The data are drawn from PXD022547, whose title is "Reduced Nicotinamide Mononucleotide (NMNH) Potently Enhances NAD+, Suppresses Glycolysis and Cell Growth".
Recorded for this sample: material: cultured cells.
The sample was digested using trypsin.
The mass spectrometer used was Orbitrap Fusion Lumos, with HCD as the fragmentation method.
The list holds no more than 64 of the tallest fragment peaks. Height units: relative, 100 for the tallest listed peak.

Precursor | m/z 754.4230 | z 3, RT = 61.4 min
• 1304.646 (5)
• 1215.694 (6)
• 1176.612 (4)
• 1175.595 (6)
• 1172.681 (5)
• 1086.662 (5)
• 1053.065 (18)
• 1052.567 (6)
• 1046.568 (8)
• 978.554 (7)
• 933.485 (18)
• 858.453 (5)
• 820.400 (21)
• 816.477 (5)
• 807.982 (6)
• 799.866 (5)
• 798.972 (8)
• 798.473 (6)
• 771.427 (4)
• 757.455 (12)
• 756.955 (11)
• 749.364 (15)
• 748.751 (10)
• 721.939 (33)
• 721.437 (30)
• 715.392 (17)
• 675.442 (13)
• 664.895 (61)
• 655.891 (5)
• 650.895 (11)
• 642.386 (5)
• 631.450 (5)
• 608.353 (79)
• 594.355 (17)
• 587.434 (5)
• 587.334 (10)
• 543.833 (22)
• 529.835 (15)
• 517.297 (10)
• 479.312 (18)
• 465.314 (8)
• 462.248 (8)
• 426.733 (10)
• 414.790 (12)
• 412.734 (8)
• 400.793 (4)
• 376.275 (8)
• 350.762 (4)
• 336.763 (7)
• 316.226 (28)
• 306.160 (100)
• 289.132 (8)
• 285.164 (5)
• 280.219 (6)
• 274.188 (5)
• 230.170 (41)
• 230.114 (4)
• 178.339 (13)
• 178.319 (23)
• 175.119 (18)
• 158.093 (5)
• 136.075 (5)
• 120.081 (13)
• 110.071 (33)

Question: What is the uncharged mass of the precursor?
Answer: 2260.247 Da, obtained as 3 × (m/z − 1.00728).

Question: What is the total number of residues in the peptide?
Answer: Length: 15 residues.

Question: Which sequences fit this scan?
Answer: (+229.16)-K(+229.16)LQEEELLATQVDMR (confident)

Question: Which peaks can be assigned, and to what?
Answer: 158.09 y1-NH3, 175.12 y1, 230.11 internal TQ, 230.17 cleaved tag, 289.13 y2-NH3, 306.16 y2, 350.76 b2++, 414.79 b3++, 479.31 b4++, 543.83 b5++, 587.43 b1, 608.35 b6++, 655.89 b7-H2O++, 664.90 b7++, 721.44 b8++, 721.94 b8++ 13C, 748.75 parent-NH3+++, 749.36 y6, 756.96 b9++, 757.46 b9++ 13C, 798.47 b10-H2O++, 798.97 b10-NH3++, 820.40 y7, 933.49 y8, 978.55 b13++, 1046.57 y9, 1086.66 b5, 1175.60 y10, 1215.69 b6, 1304.65 y11

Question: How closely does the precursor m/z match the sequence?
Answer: Taking 754.4240 as the calculated m/z, the error equals -1.4 ppm.

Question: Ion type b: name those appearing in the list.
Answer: b1, b2, b3, b4, b5, b6, b7, b8, b9 and b13.